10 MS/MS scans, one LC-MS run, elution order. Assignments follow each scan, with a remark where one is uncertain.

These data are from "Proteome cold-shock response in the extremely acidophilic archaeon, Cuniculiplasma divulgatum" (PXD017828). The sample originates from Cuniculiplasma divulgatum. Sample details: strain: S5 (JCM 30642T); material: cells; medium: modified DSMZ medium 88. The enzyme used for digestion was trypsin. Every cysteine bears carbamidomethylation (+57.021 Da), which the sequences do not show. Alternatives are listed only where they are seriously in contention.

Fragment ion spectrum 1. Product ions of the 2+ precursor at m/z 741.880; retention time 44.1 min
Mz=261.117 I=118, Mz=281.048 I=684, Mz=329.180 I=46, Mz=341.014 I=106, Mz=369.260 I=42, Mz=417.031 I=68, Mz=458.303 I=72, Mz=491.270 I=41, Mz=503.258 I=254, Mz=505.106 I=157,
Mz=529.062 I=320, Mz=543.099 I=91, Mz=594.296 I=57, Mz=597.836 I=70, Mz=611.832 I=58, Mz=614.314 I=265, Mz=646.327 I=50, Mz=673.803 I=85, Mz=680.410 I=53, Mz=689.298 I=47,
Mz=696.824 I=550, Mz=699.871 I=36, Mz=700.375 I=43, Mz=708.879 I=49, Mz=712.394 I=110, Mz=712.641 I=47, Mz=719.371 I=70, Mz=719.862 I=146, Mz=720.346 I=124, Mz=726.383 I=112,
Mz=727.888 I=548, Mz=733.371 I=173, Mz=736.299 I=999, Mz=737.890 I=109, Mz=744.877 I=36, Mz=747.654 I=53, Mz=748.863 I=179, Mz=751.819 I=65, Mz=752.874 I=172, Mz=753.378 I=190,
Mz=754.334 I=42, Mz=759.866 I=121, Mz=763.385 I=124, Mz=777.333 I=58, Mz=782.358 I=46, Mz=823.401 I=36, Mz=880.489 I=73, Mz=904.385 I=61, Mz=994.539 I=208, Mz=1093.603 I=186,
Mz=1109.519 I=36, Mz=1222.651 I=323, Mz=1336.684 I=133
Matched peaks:
- y2, 261.117
- b3, 369.260
- b11++, 611.832
- b6, 680.410
- prec-NH3++, 733.371
- b8, 880.489
- b9, 994.539
- b10, 1093.603
- b11, 1222.651
- b12, 1336.684
Peptide call: LVRPDVAENVENQ, 99%
From protein: DNA-binding protein CPM_1897 (CPM_1897, A0A1N5WTR3)
Peptide ends: one end was not made by the enzyme
Stretches of unproven order: L1-R3, P4-V6, A7-E8

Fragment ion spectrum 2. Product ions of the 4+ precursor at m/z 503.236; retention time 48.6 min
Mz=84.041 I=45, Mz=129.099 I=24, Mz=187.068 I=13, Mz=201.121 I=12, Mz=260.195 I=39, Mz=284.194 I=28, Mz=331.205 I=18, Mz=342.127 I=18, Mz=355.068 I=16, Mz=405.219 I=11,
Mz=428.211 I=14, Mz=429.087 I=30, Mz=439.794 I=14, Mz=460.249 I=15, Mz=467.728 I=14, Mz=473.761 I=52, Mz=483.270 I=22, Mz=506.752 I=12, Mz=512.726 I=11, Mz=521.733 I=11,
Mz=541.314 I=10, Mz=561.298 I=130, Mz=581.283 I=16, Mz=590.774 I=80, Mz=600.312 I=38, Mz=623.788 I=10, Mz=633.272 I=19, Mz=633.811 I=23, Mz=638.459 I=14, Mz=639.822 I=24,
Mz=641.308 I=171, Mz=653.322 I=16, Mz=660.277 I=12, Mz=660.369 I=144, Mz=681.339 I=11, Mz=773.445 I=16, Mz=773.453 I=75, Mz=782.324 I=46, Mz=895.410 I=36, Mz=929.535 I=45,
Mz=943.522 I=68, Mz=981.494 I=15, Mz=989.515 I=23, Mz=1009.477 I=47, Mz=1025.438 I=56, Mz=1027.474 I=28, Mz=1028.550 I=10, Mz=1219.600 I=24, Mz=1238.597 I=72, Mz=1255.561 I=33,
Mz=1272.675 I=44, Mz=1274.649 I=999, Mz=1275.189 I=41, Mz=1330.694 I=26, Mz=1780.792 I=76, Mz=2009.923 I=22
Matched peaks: no ion series assigned
Peptide call: no peptide assigned

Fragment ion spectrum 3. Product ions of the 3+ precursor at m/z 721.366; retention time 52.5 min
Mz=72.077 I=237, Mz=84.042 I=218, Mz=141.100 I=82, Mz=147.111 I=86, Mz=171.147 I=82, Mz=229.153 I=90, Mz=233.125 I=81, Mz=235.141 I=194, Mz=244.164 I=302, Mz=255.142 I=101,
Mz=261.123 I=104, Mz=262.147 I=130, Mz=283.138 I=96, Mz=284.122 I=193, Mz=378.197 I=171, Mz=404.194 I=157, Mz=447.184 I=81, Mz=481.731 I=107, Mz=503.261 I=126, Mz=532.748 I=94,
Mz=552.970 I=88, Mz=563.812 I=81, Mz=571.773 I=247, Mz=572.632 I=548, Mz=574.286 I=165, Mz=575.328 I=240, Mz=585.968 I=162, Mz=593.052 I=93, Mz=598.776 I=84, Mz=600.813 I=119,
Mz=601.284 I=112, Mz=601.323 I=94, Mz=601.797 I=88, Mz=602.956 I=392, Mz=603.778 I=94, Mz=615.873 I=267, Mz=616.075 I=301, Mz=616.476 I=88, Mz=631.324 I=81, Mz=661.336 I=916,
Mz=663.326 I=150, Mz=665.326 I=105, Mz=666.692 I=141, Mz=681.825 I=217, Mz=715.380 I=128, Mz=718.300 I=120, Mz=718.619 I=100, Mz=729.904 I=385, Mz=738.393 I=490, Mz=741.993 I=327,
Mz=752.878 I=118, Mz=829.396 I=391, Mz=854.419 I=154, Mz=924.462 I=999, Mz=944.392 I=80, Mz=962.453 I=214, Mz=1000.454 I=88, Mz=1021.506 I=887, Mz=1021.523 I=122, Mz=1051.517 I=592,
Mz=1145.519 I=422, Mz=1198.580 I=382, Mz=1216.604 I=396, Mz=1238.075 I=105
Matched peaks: no ion series assigned
Peptide call: no reliable match

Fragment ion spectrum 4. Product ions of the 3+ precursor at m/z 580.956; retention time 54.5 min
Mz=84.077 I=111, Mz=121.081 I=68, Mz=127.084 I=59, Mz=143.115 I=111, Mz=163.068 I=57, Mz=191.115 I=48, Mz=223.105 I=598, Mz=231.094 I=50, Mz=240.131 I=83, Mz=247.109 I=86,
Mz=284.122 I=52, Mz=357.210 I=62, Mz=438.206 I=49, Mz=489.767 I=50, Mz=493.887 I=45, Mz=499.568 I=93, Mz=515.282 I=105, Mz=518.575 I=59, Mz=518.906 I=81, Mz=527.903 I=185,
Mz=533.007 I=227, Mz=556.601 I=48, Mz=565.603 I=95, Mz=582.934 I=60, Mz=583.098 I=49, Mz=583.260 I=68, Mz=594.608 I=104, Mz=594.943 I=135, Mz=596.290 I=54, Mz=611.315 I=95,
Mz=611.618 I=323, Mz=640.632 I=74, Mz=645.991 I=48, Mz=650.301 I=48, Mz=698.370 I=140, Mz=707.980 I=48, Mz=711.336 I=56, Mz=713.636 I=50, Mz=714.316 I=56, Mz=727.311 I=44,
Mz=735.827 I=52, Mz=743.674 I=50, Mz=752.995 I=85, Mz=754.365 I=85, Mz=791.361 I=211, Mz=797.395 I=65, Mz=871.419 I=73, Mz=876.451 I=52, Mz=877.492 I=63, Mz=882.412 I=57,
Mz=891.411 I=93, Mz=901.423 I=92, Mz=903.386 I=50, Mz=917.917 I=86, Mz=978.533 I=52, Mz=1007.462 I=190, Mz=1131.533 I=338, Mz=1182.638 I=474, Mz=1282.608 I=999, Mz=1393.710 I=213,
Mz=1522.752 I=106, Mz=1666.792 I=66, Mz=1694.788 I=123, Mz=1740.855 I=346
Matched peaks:
- a2, 191.115
- y15++, 797.395
- y8, 876.451
- y13, 1393.710
- y14, 1522.752
- prec, 1740.855
Peptide call: FAEPDAVLATNTSNIR and a sodium ion in place of a proton (+21.982 Da), position not fixed by the fragments, 40%

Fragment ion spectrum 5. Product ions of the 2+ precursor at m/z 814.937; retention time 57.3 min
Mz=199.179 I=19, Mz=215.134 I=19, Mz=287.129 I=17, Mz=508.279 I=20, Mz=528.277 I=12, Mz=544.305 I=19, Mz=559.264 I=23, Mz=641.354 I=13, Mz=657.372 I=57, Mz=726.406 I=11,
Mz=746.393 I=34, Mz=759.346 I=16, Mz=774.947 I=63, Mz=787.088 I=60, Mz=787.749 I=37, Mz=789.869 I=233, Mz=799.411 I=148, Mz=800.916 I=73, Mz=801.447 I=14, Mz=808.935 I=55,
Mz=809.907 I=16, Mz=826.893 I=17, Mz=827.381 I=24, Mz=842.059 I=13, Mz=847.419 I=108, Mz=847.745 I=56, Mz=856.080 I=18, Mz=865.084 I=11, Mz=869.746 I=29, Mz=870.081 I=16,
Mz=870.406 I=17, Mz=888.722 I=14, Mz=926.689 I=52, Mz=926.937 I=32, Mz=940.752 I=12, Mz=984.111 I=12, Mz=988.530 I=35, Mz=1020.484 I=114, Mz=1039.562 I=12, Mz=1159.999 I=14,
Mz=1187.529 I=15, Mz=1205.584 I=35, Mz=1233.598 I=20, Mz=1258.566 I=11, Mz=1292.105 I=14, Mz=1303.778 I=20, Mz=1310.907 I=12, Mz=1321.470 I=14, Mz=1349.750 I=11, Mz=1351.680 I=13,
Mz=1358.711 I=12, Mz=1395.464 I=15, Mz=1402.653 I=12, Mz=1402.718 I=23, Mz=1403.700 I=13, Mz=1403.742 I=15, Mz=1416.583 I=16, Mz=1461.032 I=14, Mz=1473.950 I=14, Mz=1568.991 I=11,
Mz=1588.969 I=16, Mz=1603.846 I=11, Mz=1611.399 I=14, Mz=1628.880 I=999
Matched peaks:
- a2, 199.179
- y10++, 544.305
- b7, 641.354
- y7, 746.393
- y9, 988.530
- y14, 1402.718
- prec, 1628.880
Peptide call: ILSGGNVIEGPGNFVR, 35%

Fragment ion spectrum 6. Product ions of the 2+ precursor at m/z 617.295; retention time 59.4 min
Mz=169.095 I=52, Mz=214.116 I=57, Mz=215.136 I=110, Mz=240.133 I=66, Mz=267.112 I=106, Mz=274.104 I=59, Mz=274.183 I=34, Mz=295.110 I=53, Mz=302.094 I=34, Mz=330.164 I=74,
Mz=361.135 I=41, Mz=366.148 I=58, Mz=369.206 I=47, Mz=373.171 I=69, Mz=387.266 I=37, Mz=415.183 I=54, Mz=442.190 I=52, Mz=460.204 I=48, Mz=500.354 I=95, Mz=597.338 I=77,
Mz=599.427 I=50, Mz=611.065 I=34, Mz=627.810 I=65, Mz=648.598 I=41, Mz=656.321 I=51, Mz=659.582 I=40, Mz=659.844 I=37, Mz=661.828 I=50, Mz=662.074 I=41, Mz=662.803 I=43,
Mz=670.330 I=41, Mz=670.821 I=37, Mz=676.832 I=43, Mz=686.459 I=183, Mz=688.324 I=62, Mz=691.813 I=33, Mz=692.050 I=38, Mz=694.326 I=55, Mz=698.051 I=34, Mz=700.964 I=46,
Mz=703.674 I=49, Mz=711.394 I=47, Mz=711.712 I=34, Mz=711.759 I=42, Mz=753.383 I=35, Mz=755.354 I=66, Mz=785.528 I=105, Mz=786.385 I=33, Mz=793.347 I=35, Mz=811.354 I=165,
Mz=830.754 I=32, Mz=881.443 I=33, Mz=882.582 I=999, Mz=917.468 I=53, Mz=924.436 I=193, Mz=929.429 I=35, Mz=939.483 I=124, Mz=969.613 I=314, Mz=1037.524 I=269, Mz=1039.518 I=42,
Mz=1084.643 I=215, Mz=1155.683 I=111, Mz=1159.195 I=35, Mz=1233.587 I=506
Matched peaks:
- a2, 267.112
- b2, 295.110
- b3, 366.148
- y6, 755.354
- y8, 939.483
- prec, 1233.587
Peptide call: MYAIIEDEHL, 30%

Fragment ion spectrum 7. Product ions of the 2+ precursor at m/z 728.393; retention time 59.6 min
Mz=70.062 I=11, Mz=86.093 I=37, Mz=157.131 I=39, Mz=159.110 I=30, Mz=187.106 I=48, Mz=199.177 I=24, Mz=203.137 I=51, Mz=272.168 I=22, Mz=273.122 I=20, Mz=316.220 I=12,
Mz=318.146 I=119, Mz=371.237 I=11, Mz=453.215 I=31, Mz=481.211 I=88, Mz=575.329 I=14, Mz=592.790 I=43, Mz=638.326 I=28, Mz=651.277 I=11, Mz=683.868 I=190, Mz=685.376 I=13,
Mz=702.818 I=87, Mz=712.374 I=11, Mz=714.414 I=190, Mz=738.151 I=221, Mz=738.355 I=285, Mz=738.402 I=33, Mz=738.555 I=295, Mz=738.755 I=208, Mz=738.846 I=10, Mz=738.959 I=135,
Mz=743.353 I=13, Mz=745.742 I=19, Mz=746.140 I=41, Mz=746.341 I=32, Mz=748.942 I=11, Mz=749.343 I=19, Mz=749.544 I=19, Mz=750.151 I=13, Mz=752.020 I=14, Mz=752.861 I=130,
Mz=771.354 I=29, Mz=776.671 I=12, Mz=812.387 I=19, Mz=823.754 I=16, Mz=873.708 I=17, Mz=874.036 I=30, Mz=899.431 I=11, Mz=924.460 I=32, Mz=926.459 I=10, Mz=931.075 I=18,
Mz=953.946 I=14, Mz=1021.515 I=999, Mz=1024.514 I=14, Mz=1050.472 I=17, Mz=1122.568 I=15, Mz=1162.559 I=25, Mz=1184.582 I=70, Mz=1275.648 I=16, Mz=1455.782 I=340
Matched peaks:
- Imm-L/I, 86.093
- y2, 203.137
- y3, 316.220
- b10, 812.387
- b11, 899.431
- b14-H2O, 1122.568
- prec, 1455.782
Peptide call: VGGAAGDGVQSAGLIIA, 75%

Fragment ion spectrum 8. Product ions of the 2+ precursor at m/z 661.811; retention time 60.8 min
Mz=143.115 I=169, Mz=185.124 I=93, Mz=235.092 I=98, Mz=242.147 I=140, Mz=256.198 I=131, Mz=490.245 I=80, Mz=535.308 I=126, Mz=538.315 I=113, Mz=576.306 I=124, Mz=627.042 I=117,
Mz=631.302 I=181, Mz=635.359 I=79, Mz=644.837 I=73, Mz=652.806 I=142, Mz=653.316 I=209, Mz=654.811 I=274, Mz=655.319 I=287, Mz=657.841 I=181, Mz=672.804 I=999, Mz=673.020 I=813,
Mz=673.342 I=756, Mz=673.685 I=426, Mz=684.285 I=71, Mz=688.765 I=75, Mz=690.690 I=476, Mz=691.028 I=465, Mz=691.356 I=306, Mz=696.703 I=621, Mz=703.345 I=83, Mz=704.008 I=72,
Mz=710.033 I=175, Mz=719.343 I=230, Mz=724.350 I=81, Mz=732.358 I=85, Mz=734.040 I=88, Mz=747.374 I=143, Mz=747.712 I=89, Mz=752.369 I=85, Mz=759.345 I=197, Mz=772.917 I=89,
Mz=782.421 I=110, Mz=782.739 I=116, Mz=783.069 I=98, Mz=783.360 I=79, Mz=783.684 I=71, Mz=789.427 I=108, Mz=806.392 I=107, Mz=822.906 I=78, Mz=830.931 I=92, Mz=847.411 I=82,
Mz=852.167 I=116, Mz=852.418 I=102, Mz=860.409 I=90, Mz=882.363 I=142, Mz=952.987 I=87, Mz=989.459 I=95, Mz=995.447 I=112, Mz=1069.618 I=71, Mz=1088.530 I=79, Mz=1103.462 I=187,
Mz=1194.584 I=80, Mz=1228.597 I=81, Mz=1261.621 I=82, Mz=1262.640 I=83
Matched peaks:
- y2, 235.092
- b2, 242.147
- prec-H2O++, 652.806
- b6, 732.358
- b7, 860.409
- b8, 989.459
- b9, 1088.530
Peptide call: IQDFLDQEVDT, 70%

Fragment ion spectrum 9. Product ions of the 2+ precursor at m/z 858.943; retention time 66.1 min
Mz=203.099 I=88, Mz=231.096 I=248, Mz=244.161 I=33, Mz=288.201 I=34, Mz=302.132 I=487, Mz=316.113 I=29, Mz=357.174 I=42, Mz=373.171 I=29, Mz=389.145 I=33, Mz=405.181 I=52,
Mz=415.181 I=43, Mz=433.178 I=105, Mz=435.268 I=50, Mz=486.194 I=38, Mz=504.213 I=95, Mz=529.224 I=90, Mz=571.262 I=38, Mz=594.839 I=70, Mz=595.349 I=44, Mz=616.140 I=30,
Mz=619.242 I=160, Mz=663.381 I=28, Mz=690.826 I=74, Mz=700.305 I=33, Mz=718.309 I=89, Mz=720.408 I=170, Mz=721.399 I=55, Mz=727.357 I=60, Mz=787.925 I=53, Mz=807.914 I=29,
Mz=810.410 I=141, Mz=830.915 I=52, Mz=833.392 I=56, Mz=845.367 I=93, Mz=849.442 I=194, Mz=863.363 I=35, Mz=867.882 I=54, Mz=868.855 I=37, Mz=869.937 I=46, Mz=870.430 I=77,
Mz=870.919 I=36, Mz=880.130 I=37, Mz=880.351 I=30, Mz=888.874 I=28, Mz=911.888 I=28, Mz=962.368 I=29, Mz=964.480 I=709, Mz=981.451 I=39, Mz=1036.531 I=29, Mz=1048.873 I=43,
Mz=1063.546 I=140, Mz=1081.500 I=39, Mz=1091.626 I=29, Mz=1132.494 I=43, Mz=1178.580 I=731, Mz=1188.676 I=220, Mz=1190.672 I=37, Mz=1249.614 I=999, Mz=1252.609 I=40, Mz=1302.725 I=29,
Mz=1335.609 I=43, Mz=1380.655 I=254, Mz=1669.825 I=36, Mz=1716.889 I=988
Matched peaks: no ion series assigned
Peptide call: no peptide assigned

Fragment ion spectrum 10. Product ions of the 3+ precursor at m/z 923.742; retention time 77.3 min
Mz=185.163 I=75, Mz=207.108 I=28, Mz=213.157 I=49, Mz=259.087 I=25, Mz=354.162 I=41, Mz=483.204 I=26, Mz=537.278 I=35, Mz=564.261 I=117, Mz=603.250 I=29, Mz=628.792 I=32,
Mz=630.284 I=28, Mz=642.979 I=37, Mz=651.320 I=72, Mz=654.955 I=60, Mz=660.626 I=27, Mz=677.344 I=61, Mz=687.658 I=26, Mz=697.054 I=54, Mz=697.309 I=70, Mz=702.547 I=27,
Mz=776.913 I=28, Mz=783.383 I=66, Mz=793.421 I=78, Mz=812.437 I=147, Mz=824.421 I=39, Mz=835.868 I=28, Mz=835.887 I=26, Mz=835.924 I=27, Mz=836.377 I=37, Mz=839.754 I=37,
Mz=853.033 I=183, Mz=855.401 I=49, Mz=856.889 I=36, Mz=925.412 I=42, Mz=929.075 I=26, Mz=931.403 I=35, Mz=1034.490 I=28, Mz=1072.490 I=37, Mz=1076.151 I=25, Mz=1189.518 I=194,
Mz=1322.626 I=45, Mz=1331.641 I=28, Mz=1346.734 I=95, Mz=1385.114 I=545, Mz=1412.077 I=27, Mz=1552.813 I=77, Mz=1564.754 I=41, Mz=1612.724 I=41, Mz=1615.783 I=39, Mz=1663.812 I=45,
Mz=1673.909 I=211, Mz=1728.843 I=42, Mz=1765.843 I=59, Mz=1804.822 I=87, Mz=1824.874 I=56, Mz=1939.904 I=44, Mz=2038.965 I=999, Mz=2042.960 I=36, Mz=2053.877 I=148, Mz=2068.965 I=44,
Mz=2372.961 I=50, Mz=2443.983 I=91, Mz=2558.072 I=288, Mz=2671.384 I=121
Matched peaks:
- a2, 185.163
- b2, 213.157
- y4, 537.278
- y5, 651.320
- y22+++, 853.033
- prec++, 1385.114
- y20, 2372.961
- y21, 2443.983
Peptide call: IVLASGDVEECIYDSMNALNYAQR with a calcium ion in place of two protons (+37.947 Da); the site is not settled, 40%